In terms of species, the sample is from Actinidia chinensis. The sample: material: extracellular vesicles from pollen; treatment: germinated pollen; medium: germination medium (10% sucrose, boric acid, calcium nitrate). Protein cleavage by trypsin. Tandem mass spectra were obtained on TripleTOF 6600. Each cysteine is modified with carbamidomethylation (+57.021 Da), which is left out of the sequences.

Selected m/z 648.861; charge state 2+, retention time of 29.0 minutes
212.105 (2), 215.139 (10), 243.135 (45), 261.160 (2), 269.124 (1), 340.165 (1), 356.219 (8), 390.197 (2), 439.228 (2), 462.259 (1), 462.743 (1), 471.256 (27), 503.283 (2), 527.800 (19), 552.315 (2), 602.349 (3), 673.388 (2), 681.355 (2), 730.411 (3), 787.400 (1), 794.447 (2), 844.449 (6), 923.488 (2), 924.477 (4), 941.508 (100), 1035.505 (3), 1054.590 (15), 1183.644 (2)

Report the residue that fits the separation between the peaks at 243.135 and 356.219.
The peaks are 113.084 apart, matching leucine or isoleucine (L/I) with residue mass 113.084.

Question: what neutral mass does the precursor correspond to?
1295.707 Da, i.e. (m/z − 1.00728) × 2.

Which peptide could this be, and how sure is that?
LEIPNGAVIENK
Confidence: almost certain
Runners-up: none close

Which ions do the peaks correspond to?
941.51 y9
243.14 b2
471.26 y9 2+
527.80 y10 2+
1054.59 y10
215.14 a2
356.22 b3
844.45 y8
924.48 y9-NH3
602.35 y5
730.41 y7
390.20 y3
212.11 int(PN)
503.28 y4
923.49 y9-H2O
552.32 int(PNGAVI)
673.39 y6
794.45 b8
261.16 y2
439.23 int(PNGAV)
1183.64 y11
462.74 y9-NH3 2+
340.17 int(PNGA)
269.12 int(PNG)
462.26 y9-H2O 2+

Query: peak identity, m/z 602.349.
Peak at m/z 602.349, assigned y5: the last 5 residues (VIENK), charge 1+.

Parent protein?
UTP--glucose-1-phosphate uridylyltransferase (CEY00_Acc24243, A0A2R6Q1K8), residues 456 to 467 (not unique: other genes encoding it, 1).

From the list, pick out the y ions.
y2, y3, y4, y5, y6, y7, y8, y9, y10 and y11.

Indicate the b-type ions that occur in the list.
b2, b3 and b8.